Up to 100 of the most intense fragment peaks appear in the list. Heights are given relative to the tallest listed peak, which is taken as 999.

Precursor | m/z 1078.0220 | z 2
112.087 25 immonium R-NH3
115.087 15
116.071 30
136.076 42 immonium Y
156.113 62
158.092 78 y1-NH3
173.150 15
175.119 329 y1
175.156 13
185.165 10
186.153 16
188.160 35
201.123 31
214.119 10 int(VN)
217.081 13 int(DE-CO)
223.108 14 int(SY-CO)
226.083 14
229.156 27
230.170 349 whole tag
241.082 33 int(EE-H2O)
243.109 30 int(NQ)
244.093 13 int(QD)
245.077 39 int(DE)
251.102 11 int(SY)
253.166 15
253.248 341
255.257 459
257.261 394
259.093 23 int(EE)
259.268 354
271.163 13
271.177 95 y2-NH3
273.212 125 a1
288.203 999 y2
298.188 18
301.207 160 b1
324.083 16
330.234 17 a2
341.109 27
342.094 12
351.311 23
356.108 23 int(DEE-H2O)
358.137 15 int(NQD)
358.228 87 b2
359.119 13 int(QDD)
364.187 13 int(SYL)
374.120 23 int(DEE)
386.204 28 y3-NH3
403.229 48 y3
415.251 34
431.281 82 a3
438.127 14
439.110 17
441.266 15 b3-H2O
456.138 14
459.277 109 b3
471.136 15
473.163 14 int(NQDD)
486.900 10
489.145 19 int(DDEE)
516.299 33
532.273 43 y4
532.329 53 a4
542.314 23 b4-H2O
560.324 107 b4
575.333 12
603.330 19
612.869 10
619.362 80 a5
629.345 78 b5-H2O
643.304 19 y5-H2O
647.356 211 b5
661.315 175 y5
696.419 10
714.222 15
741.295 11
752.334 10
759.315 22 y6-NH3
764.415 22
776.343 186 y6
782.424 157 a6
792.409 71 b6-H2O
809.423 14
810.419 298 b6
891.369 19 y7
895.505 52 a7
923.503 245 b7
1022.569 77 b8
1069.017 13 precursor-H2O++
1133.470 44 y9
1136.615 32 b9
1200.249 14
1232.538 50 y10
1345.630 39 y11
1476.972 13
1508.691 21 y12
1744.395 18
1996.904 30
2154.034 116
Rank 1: [TMT6plex]-AGTTSYLVNQDDEEDLR, probability 99%
Molecular formula: C87[13C]4H144N23[15N]O36
Mass error: +0.7 ppm
Intensity explained: 68%
Specificity: one end was not made by the enzyme
Order taken from the database: none

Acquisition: The biological source of the sample is Lathyrus oleraceus subsp. oleraceus. Conditions of this sample: material: seed protein isolate. The digesting enzyme was trypsin. MS used: Q Exactive.